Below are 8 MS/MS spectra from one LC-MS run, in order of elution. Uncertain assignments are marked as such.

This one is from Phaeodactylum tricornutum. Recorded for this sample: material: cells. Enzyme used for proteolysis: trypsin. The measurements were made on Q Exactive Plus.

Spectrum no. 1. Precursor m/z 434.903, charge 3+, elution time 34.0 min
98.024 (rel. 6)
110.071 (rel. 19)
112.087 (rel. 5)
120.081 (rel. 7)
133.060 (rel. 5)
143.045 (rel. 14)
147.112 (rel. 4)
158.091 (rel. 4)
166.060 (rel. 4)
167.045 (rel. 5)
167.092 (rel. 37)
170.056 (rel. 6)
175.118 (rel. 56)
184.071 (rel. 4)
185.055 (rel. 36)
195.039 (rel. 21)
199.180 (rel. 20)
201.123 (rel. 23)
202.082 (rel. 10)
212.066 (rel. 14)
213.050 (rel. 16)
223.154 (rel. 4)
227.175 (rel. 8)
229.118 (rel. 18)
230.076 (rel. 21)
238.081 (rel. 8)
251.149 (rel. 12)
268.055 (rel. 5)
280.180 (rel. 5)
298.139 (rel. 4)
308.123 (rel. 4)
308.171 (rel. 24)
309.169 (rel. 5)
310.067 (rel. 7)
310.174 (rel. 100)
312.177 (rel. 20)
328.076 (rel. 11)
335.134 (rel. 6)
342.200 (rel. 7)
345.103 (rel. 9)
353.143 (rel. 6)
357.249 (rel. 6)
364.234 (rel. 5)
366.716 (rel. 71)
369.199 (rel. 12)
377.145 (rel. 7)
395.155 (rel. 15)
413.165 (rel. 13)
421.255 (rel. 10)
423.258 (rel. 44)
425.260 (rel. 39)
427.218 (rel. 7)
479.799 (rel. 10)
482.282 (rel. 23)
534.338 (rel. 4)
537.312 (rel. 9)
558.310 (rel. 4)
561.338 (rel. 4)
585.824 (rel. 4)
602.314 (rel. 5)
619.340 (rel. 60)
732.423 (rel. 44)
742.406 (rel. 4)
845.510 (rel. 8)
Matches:
* DNDLILH(+57.02)LHR | low
* DNDLILHLH(+57.02)R | very low
The fragments leave the site open.
Ion assignments (best match):
* 110.071 = imm. H
* 112.087 = imm. R-NH3
* 158.091 = y1-NH3
* 175.118 = y1
* 199.180 = int(LI-CO)
* 201.123 = int(DL-CO)
* 202.082 = a2
* 212.066 = b2-H2O
* 213.050 = b2-NH3
* 223.154 = int(LH-CO)
* 227.175 = int(LI)
* 229.118 = int(DL)
* 230.076 = b2
* 251.149 = int(LH)
* 308.171 = int(LH(+57.02))
* 310.174 = y4++
* 312.177 = y2
* 328.076 = b3-NH3
* 342.200 = int(DLI)
* 345.103 = b3
* 366.716 = y5++
* 421.255 = int(ILH(+57.02))
* 423.258 = y6++
* 425.260 = y3
* 479.799 = y7++
* 534.338 = int(LILH(+57.02))
* 537.312 = y8++
* 558.310 = int(LH(+57.02)LH)
* 585.824 = y9-NH3++
* 602.314 = y4-NH3
* 619.340 = y4
* 732.423 = y5
* 845.510 = y6

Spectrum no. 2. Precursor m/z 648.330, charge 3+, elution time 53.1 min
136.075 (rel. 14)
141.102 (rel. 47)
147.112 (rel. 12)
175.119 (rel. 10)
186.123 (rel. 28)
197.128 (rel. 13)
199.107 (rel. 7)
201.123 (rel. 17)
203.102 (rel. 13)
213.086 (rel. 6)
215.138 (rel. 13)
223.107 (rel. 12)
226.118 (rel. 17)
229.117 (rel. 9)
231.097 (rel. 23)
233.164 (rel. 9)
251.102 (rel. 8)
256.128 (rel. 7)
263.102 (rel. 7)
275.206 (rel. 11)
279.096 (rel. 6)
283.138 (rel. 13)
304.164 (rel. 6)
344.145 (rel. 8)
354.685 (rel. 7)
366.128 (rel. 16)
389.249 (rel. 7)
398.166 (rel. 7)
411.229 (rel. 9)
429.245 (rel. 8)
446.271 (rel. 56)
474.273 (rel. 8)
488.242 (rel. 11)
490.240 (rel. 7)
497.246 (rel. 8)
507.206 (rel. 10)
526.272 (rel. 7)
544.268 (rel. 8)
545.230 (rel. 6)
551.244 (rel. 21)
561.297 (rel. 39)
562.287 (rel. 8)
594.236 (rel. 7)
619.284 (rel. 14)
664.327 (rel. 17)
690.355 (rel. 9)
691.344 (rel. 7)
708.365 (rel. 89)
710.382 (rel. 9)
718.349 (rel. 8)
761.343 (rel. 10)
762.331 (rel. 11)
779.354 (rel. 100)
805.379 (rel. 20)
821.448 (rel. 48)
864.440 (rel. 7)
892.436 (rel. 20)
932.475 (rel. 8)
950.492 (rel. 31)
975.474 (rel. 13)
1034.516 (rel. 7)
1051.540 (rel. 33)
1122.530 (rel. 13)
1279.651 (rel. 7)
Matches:
* (+57.02)-KSYDLDITEIFDGNKK | medium
Ion assignments:
* 136.075 = imm. Y
* 147.112 = y1
* 186.123 = b1
* 197.128 = int(IT-H2O)
* 201.123 = int(DL-CO)
* 203.102 = int(TE-CO)
* 213.086 = int(TE-H2O)
* 215.138 = int(IT)
* 223.107 = int(SY-CO)
* 229.117 = int(DL)
* 231.097 = int(TE)
* 251.102 = int(SY)
* 256.128 = b2-NH3
* 263.102 = int(FD)
* 275.206 = y2
* 279.096 = int(YD)
* 344.145 = int(DLD)
* 354.685 = y6++
* 366.128 = int(SYD)
* 389.249 = y3
* 411.229 = y7++
* 429.245 = y4-NH3
* 446.271 = y4
* 488.242 = b8-H2O++
* 497.246 = b8++
* 507.206 = int(YDLD)
* 526.272 = y9++
* 544.268 = y5-NH3
* 551.244 = b4
* 561.297 = y5
* 664.327 = b5
* 690.355 = y6-H2O
* 691.344 = y6-NH3
* 708.365 = y6
* 761.343 = b6-H2O
* 762.331 = b6-NH3
* 779.354 = b6
* 821.448 = y7
* 864.440 = a7
* 892.436 = b7
* 932.475 = y8-H2O
* 950.492 = y8
* 975.474 = b8-H2O
* 1034.516 = y9-NH3
* 1051.540 = y9
* 1122.530 = b9
* 1279.651 = y11

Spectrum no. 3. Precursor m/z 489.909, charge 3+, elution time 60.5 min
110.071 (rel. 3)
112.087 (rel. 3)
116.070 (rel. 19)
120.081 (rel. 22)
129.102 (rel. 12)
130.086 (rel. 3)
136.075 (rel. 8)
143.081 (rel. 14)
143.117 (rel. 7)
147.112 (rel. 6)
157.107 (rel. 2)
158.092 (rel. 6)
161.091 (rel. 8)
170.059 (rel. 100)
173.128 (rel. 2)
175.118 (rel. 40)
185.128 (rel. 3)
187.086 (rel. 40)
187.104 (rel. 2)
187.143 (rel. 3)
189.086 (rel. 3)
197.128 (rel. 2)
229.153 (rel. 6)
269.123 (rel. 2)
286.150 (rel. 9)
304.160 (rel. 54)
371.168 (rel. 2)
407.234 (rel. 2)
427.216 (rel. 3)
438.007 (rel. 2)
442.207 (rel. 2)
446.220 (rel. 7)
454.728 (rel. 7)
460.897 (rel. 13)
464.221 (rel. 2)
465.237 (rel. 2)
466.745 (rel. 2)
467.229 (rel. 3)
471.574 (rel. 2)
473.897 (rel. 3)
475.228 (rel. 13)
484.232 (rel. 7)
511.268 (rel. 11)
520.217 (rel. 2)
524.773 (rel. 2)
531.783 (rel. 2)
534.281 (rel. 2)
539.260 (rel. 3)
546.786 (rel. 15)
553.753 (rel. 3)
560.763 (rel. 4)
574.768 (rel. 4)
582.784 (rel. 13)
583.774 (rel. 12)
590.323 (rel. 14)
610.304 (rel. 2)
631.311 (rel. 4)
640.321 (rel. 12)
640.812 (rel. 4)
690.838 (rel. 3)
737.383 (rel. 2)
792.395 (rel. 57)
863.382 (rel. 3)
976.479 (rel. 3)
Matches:
* STIAQLVGQLDER, carrying a calcium ion in place of two protons (+37.947 Da) at an undetermined site | fairly high
Ion assignments:
* 112.087 = imm. R-NH3
* 157.107 = y1-H2O
* 158.092 = y1-NH3
* 161.091 = a2
* 175.118 = y1
* 189.086 = b2
* 286.150 = y2-H2O
* 304.160 = y2
* 427.216 = y11+++
* 460.897 = y12+++
* 475.228 = y8-H2O++
* 484.232 = y8++
* 574.768 = y10-H2O++
* 583.774 = y10++
* 631.311 = y11-H2O++
* 640.321 = y11++
* 690.838 = y12++

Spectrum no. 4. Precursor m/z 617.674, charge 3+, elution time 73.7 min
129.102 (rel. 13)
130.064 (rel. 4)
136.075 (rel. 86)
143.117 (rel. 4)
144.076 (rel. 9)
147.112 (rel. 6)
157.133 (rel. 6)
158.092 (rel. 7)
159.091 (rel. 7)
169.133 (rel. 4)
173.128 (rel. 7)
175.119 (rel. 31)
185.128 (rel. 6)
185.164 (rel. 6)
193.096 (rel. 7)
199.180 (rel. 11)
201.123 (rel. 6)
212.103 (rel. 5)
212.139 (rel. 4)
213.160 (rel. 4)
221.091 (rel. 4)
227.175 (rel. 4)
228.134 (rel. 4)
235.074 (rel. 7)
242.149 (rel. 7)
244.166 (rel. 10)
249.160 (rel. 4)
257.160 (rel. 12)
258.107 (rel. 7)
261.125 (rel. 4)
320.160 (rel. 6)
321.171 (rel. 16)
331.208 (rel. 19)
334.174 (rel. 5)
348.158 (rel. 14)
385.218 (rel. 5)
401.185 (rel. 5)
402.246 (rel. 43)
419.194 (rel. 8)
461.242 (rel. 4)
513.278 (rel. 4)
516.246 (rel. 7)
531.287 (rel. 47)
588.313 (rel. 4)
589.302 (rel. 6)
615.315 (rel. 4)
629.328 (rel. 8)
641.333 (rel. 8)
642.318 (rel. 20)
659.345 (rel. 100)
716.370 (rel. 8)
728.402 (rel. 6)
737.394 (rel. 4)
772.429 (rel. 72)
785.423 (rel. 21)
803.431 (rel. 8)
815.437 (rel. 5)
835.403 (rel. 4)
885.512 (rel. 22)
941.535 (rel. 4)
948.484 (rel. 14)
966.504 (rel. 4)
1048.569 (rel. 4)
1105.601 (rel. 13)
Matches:
* ISM(+31.99)LAVVGYLIQEAGVR | fairly high
Calculated monoisotopic mass: 1849.9972 Da | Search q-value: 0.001 | Order taken from the database: I1-S2, M3-V7, G15-V16
Ion assignments:
* 136.075 = imm. Y
* 157.133 = int(LA-CO)
* 158.092 = y1-NH3
* 173.128 = a2
* 175.119 = y1
* 185.128 = int(LA)
* 193.096 = int(GY-CO)
* 199.180 = int(LI-CO)
* 201.123 = b2
* 221.091 = int(GY)
* 227.175 = int(LI)
* 228.134 = int(AGV)
* 242.149 = int(IQ)
* 257.160 = y2-NH3
* 258.107 = int(QE)
* 320.160 = int(VGY)
* 321.171 = y6-H2O++
* 331.208 = y3
* 334.174 = int(GYL)
* 348.158 = int(M(+31.99)LA)
* 385.218 = y4-NH3
* 402.246 = y4
* 513.278 = y5-H2O
* 531.287 = y5
* 629.328 = b6-H2O
* 641.333 = y6-H2O
* 642.318 = y6-NH3
* 659.345 = y6
* 728.402 = b7-H2O
* 772.429 = y7
* 785.423 = b8-H2O
* 803.431 = b8
* 885.512 = y8
* 948.484 = b9-H2O
* 1048.569 = y9
* 1105.601 = y10

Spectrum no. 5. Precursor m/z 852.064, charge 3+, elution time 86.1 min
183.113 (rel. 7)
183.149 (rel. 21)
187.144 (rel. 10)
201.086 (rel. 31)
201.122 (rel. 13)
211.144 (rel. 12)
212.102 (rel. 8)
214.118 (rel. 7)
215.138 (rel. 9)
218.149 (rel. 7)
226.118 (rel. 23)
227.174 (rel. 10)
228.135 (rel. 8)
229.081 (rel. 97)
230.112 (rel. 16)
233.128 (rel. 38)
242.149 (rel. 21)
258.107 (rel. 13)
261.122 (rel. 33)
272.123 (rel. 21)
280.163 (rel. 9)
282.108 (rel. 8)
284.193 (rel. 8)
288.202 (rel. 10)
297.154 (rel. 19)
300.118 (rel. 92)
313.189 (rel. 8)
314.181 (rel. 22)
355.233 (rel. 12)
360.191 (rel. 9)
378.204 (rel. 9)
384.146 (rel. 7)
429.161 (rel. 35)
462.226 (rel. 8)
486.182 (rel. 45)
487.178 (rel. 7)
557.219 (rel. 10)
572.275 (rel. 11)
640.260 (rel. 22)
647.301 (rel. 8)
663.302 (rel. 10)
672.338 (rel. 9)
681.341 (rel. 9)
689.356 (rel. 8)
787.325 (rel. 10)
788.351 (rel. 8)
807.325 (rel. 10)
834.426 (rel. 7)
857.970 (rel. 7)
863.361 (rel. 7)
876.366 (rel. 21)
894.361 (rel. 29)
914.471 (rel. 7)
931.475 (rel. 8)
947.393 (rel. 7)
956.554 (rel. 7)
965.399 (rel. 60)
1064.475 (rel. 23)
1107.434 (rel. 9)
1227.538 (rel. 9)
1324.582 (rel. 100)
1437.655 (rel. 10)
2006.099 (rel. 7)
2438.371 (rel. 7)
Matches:
* (+27.99)-AEAEGATFAAAVLPYVASC(+57.02)NAEDAK | fairly high
Calculated monoisotopic mass: 2553.1693 Da | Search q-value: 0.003 | Order taken from the database: A1-E2, T7-A9, A10-V12, N20-D23, A24-K25
Ion assignments:
* 183.149 = int(LP-CO)
* 201.086 = a2
* 201.122 = y2-NH3
* 211.144 = int(LP)
* 212.102 = int(GAT-H2O)
* 214.118 = int(AAA)
* 218.149 = y2
* 229.081 = b2
* 230.112 = int(GAT)
* 233.128 = int(PY-CO)
* 242.149 = int(AAV)
* 258.107 = int(AEG)
* 261.122 = int(PY)
* 272.123 = a3
* 282.108 = b3-H2O
* 300.118 = b3
* 313.189 = int(AAAV)
* 355.233 = int(AAVL)
* 360.191 = int(PYV)
* 429.161 = b4
* 486.182 = b5
* 557.219 = b6
* 640.260 = b7-H2O
* 647.301 = y6
* 787.325 = b8-H2O
* 807.325 = y7
* 876.366 = b9
* 894.361 = y8
* 965.399 = y9
* 1064.475 = y10
* 1227.538 = y11
* 1324.582 = y12
* 1437.655 = y13

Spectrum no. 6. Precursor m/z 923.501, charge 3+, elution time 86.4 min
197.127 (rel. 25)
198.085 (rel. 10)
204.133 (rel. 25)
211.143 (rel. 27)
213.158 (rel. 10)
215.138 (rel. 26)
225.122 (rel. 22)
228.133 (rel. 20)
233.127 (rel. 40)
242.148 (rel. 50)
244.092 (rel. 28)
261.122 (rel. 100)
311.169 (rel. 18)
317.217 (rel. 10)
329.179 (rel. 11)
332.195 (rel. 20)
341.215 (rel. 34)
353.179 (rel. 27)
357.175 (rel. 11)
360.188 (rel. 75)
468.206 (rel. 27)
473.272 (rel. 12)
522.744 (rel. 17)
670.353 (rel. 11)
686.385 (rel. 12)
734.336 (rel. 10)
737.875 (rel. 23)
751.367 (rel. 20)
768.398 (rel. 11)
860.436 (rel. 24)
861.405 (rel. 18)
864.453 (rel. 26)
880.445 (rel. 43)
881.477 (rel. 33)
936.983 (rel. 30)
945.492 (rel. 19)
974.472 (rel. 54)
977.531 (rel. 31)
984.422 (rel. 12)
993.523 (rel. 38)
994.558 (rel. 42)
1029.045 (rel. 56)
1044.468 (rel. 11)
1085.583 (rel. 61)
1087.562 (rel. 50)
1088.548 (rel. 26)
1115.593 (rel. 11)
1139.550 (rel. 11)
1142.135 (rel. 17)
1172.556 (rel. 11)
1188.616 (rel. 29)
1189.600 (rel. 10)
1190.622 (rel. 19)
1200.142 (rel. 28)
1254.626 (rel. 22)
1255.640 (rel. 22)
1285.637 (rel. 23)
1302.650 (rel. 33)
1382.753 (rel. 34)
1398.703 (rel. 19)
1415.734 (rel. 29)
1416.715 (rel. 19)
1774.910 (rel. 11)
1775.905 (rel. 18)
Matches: no peptide assigned

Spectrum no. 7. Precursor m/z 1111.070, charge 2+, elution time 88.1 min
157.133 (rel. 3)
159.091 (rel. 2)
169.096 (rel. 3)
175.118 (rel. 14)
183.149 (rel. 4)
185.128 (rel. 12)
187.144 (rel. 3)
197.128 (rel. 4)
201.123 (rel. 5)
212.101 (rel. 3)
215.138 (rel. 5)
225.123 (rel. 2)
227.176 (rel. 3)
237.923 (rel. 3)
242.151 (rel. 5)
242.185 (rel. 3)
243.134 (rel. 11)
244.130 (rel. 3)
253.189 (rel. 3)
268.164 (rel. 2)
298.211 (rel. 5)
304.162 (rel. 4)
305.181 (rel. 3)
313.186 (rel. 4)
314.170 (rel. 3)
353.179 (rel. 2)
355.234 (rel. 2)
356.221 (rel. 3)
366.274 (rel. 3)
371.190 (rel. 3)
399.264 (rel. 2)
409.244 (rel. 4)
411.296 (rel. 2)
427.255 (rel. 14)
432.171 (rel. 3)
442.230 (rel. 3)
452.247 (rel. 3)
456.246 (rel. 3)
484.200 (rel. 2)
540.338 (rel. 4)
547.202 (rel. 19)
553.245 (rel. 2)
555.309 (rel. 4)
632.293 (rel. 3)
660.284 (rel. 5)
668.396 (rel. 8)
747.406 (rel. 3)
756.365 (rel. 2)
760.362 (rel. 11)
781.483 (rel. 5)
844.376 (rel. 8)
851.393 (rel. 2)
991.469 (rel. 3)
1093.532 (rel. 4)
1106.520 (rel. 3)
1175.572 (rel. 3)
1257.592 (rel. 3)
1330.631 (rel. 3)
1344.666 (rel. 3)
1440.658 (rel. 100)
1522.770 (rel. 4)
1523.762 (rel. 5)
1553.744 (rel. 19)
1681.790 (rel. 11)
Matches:
* ALLELQLPAE(+57.02)ELYQAFC(+57.02)R | very low
* ALLELQLPAEE(+57.02)LYQAFC(+57.02)R | very low
The fragments leave the site open.
Ion assignments (best match):
* 157.133 = a2
* 169.096 = int(PA)
* 175.118 = y1
* 185.128 = b2
* 215.138 = int(LE-CO)
* 225.123 = int(LE-H2O)
* 227.176 = int(LL)
* 242.151 = int(LQ)
* 243.134 = int(LE)
* 298.211 = b3
* 353.179 = int(ELQ-H2O)
* 355.234 = int(LQL)
* 371.190 = int(ELQ)
* 409.244 = b4-H2O
* 427.255 = b4
* 484.200 = int(PAE(+57.02)E)
* 540.338 = b5
* 553.245 = y4
* 668.396 = b6
* 781.483 = b7
* 844.376 = y6
* 1440.658 = y11
* 1553.744 = y12
* 1681.790 = y13

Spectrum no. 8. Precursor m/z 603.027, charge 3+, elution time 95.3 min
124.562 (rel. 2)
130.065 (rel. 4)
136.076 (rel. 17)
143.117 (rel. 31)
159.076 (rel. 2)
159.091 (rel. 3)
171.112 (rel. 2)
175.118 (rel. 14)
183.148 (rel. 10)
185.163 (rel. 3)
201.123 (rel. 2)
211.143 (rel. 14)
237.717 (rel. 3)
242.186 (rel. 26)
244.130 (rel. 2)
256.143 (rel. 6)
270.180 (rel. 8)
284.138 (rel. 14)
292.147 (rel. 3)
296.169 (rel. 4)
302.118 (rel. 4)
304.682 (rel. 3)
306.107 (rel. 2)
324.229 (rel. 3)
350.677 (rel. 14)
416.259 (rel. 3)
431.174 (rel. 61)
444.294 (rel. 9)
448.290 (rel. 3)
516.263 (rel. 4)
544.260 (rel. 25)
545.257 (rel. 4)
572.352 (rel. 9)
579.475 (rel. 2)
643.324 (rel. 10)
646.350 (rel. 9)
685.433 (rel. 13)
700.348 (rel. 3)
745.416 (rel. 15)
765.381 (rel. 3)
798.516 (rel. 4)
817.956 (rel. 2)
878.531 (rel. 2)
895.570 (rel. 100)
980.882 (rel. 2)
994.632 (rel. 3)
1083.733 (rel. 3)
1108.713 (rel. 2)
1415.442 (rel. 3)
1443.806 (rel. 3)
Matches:
* (+57.02)-IVPWM(+15.99)IVPLIQGVLR | medium
* (+57.02)-IVPW(+15.99)MIVPLIQGVLR | very low
The fragments leave the site open.
Ion assignments (best match):
* 143.117 = a1
* 159.091 = imm. W
* 171.112 = b1
* 175.118 = y1
* 183.148 = int(PL-CO)
* 211.143 = int(PL)
* 242.186 = a2
* 256.143 = int(PW-CO)
* 270.180 = b2
* 284.138 = int(PW)
* 324.229 = int(PLI)
* 431.174 = int(PWM(+15.99))
* 444.294 = y4
* 448.290 = y8++
* 544.260 = int(PWM(+15.99)I)
* 572.352 = y5
* 643.324 = int(PWM(+15.99)IV)
* 685.433 = y6
* 700.348 = b5
* 798.516 = y7
* 878.531 = y8-NH3
* 895.570 = y8
* 994.632 = y9